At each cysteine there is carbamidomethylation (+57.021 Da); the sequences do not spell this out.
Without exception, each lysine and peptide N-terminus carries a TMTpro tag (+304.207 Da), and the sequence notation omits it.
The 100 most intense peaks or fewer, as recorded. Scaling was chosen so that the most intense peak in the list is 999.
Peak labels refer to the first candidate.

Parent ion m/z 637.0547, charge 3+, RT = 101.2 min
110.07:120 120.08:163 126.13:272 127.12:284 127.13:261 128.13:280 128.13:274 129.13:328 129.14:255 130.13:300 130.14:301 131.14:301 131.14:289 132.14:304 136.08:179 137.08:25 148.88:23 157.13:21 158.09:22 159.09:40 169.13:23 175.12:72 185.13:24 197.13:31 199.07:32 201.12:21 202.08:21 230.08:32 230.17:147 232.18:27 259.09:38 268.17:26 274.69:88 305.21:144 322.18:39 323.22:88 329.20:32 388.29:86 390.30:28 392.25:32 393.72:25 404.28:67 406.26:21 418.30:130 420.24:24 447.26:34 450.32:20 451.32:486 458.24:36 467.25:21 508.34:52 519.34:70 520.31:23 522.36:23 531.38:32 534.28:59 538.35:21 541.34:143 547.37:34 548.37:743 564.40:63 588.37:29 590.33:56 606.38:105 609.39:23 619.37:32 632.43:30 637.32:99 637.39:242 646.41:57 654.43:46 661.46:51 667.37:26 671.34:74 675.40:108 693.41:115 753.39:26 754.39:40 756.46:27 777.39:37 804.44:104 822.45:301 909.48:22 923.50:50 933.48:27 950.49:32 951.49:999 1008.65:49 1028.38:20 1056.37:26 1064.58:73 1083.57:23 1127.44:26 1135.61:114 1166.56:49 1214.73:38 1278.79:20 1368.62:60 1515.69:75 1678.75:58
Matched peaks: reporter ion 126.13, reporter ion 127.12, reporter ion 127.13, reporter ion 128.13, reporter ion 128.13, reporter ion 129.13, reporter ion 129.14, reporter ion 130.13, reporter ion 130.14, reporter ion 131.14, reporter ion 131.14, reporter ion 132.14, internal IA-CO 157.13, internal IA 185.13, internal EE 259.09, y2²⁺ 274.69, intact tag 305.21, a1 390.30, b1 418.30, y1 451.32, b2 519.34, y2 548.37, b3-H2O 588.37, b3 606.38, y3 661.46, b4-H2O 675.40, b4 693.41, b5-H2O 804.44, b5 822.45, a6 923.50, b6-H2O 933.48, b6 951.49, b7 1064.58, b8 1135.61
Possible identities:
1. LTSSEEIALLPK 0.99
Mods: only the fixed ones
Elemental formula: C74[13C]14H151N15[15N]4O26
Theoretical neutral mass: 1908.1429 Da
Precursor neutral mass: 1908.142 Da
Order not fixed by the main ion series: none

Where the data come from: Sample origin: Mus musculus. Recorded for this sample: material: chondrocytes; extract: total protein (unenriched); fraction: 08. Protease: trypsin. For these measurements the instrument was Orbitrap Fusion Lumos.